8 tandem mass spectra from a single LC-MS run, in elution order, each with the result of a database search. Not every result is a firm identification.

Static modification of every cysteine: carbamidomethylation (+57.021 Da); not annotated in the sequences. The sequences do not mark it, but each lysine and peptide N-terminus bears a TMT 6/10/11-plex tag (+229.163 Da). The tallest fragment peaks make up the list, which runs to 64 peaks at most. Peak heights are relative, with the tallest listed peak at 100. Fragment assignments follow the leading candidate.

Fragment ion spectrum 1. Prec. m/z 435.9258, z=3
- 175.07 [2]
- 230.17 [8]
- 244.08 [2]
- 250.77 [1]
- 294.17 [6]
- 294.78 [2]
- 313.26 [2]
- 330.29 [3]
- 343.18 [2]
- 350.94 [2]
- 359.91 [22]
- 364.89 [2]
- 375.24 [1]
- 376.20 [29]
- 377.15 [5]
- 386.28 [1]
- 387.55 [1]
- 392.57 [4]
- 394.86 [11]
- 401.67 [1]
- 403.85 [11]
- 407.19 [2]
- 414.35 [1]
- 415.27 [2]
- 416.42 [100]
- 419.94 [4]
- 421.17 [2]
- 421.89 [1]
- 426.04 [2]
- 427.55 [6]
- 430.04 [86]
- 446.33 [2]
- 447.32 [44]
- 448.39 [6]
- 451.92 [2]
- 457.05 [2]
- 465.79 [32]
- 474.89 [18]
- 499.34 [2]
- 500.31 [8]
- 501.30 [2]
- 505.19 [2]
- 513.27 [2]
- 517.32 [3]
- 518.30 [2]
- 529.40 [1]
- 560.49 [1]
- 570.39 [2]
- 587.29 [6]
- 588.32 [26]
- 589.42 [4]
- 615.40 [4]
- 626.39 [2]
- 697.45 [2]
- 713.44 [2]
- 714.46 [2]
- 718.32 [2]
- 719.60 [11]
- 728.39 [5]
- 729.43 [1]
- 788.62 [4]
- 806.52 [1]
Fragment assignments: y(4)++ 294.17; b(1) 343.18; y(5)++ 359.91; y(1) 376.20; y(1) M+1 377.15; b(6)++ 394.86; y(2) 447.32; y(2) M+1 448.39; b(8)++ 465.79; b(3)-H2O 499.34; y(3)-H2O 500.31; y(3)-H2O M+1 501.30; b(3) 517.32; y(4) 587.29; b(4) 588.32; b(4) M+1 589.42; b(5) 719.60
Plausible peptides:
1. LSSAMS(-18.01)AAK: 70%

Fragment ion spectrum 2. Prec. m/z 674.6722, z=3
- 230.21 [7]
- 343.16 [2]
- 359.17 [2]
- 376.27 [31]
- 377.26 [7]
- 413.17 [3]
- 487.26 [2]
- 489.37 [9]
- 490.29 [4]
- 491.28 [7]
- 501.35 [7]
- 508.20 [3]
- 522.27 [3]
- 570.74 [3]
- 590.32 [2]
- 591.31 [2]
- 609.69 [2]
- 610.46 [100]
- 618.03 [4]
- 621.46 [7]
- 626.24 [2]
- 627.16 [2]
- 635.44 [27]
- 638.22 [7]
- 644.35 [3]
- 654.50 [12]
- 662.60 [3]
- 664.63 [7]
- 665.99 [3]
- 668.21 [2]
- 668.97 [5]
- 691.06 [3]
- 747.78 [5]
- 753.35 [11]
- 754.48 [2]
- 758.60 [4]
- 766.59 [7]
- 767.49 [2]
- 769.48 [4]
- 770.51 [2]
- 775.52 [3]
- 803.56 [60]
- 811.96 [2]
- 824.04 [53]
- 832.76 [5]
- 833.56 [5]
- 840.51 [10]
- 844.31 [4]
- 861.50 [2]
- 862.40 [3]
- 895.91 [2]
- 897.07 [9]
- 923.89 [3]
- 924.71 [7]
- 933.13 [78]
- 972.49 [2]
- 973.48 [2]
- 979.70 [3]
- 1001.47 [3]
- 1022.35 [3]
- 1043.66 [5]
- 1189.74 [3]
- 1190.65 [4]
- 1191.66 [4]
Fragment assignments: no ion series assigned
Plausible peptides: none found

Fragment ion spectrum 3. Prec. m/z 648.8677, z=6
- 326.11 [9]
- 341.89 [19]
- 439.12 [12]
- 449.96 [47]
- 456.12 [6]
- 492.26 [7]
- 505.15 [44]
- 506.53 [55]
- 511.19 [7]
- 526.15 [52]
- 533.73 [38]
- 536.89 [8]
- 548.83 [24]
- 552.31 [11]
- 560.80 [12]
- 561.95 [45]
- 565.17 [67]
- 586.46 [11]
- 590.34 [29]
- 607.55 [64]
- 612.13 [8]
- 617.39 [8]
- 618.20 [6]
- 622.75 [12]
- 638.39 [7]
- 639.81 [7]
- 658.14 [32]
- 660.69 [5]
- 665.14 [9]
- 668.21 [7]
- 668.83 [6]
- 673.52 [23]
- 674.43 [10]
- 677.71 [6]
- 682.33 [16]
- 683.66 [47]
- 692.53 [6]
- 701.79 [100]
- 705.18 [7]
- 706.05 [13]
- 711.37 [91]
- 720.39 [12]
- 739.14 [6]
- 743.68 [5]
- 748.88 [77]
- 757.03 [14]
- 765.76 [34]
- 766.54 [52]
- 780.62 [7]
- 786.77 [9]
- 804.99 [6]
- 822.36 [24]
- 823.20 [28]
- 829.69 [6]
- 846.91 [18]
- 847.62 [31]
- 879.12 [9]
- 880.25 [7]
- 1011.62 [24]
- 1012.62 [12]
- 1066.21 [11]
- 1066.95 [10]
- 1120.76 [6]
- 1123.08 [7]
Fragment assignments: b(6)++ 449.96; y(2) 505.15; b(7)++ 506.53; y(8)++ 607.55; b(9)++ 612.13; y(9)++ 658.14; b(14)+++ 673.52; b(15)+++ 711.37; b(16)+++ 748.88; b(17)+++ 786.77; y(12)++ 822.36; b(11)++ 846.91; y(13)++ 879.12; b(7) 1011.62; b(7) M+1 1012.62; b(15)++ 1066.21
Plausible peptides:
1. HLM(+15.99)AAEIPNIKPDILIIESTYGTHIHEK with an M+1 precursor: 90%
2. HLM(+15.99)AAEIPN(+0.98)IKPDILIIESTYGTHIHEK: 10%
The extra dalton could be deamidation or an isotope peak.

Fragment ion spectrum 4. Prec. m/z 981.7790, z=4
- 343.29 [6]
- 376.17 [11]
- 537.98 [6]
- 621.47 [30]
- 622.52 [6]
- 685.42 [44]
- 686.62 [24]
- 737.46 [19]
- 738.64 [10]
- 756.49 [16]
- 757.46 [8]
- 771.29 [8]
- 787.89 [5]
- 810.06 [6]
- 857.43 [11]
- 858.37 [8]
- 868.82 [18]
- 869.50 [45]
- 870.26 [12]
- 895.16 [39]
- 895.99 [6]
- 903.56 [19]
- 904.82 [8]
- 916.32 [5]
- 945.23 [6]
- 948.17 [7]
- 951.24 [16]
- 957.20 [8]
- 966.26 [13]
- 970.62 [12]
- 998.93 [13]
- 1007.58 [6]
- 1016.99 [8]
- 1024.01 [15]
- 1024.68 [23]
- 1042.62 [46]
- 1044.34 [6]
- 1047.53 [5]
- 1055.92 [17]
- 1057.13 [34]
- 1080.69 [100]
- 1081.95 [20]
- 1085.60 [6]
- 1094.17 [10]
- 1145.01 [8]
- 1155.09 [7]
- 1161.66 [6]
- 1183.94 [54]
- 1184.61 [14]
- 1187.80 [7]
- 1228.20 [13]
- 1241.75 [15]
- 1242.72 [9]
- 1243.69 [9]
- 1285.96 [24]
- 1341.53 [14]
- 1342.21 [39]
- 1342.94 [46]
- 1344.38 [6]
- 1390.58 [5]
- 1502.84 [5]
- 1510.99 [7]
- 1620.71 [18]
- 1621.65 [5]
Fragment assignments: y(4)++ 343.29; y(1) 376.17; y(10)++ 621.47; y(4) 685.42; y(5) 756.49; y(5) M+1 757.46; b(21)+++ 857.43; b(14)++ 869.50; b(22)+++ 895.16; y(6) 903.56; b(24)+++ 951.24; b(17)++ 1024.68; b(27)+++ 1057.13; b(28)+++ 1080.69; y(18)++ 1094.17; b(31)+++ or y(31)-H2O+++ 1183.94; b(20)++ 1228.20; y(10) 1241.75; y(10) M+1 1242.72; b(21)++ 1285.96; b(10) 1341.53; b(22)++ 1342.21; b(23)++ 1390.58; b(13)-H2O or b(28)++ 1620.71
Plausible peptides:
1. QGPPHIN(+0.98)HDDPSLVPNVPYFDLPAGLM(+15.99)APLVK: 50%
2. QGPPHINHDDPSLVPNVPYFDLPAGLM(+15.99)APLVK with an M+1 precursor: 20%
3. Q(+0.98)GPPHINHDDPSLVPNVPYFDLPAGLM(+15.99)APLVK: 15%

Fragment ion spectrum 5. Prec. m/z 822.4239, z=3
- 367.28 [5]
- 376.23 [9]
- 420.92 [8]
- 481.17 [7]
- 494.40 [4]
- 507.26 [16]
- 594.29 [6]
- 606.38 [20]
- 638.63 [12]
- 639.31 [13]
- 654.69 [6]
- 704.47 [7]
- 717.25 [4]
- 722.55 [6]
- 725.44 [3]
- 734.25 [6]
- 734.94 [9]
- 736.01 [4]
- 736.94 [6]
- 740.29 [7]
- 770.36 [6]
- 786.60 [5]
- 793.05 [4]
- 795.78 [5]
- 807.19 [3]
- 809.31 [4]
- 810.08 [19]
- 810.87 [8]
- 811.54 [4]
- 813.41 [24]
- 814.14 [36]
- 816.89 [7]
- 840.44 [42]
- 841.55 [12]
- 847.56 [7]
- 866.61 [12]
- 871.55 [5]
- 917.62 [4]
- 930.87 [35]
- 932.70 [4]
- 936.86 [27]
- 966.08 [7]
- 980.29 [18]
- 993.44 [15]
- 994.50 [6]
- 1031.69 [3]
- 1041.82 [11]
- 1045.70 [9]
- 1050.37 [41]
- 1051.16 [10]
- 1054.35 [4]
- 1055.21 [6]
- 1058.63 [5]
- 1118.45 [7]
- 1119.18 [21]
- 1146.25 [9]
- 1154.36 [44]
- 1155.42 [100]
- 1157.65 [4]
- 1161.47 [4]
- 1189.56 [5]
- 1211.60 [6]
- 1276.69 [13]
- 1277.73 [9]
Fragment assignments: no ion series assigned
Plausible peptides: no reliable match

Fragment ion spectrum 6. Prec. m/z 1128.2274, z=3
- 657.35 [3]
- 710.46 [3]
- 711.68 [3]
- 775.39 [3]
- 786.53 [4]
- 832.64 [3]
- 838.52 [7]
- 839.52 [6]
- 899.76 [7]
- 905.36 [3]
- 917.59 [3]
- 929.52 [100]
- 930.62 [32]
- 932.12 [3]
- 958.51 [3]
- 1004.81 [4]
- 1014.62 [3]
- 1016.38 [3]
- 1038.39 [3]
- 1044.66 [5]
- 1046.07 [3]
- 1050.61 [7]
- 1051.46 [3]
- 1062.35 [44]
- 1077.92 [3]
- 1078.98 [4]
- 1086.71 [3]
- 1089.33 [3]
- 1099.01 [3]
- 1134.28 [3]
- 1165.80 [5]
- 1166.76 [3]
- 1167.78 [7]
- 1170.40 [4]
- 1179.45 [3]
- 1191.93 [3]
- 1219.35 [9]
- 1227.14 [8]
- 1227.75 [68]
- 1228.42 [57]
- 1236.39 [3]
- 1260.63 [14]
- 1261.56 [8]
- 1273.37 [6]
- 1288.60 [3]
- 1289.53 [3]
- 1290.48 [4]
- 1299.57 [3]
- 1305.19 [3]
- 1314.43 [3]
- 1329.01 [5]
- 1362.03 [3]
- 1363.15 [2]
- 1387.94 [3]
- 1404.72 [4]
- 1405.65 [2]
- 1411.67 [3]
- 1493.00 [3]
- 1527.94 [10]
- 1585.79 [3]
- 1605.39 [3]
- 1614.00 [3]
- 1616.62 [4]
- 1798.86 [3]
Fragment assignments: b(4) 710.46; y(6) 775.39; b(5) 838.52; b(6)-H2O 917.59; y(8) 929.52; y(8) M+1 930.62; y(9) 1044.66; b(7) 1050.61; b(7) M+1 1051.46; b(17)++ 1062.35; b(20)++ 1227.75; y(11) 1260.63; y(11) M+1 1261.56; y(23)++ 1273.37; a(9) 1288.60; b(9)-NH3 1299.57; y(27)++ 1527.94; y(14) 1585.79
Plausible peptides:
1. VSFFQPDDEVVGILPLDSEDPGLCEVVR + a sodium ion in place of a proton (+21.982 Da) (site open): 40%

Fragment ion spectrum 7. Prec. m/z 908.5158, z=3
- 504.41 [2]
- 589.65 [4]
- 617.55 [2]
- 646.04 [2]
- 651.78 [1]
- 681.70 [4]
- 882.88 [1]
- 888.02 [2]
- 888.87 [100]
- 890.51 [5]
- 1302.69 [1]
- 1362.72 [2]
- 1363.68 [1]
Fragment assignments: b(9)++ 589.65; y(4) 617.55; y(10) 1362.72; y(10) M+1 1363.68
Plausible peptides:
1. LNLPINIIGLAPLCEN(+0.98)MPSGK: 45%

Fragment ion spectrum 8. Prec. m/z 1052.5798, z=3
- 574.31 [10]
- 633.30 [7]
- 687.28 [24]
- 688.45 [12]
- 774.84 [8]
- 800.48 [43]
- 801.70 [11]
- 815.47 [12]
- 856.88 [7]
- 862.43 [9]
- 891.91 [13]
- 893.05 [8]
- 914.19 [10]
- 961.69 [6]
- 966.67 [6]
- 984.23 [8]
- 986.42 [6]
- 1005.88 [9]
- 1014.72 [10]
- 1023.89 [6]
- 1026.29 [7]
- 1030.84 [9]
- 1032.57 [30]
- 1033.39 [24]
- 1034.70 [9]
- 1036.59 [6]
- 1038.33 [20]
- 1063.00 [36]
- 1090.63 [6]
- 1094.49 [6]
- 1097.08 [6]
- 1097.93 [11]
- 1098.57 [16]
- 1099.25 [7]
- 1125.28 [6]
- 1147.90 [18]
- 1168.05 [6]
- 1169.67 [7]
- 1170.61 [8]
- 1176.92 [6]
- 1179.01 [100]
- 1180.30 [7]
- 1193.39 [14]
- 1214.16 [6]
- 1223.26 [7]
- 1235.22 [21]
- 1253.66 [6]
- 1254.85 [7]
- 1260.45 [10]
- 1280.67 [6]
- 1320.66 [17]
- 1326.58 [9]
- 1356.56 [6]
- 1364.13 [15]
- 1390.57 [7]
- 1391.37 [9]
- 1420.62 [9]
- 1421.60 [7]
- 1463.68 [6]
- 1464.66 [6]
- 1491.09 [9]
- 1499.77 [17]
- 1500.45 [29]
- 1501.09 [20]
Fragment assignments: b(4) 574.31; y(3) 633.30; b(5) or y(10)++ 687.28; b(13)++ 774.84; b(6) 800.48; y(5) 862.43; b(15)++ 891.91; y(6) 961.69; y(16)++ 1030.84; y(7) 1032.57; y(7) M+1 1033.39; b(18)++ 1063.00; y(17)++ 1094.49; b(19)++ 1098.57; b(20)++ 1147.90; y(19)++ 1179.01; y(20)++ 1235.22; y(9) 1260.45; y(22)++ 1320.66; b(23)++ 1326.58; y(23)++ 1364.13; y(24)++ 1420.62
Plausible peptides:
1. SLSGLLPAQTSLEYALLDAVTQQEK with a sodium ion in place of a proton (+21.982 Da); the site is not settled: 90%

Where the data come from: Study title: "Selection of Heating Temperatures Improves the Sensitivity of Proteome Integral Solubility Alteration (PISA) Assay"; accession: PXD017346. Taxon: Homo sapiens. The protein sample was treated with trypsin for digestion. Spectra were recorded on Orbitrap Fusion using CID fragmentation. The fragment scans are low resolution (about ±0.5 m/z).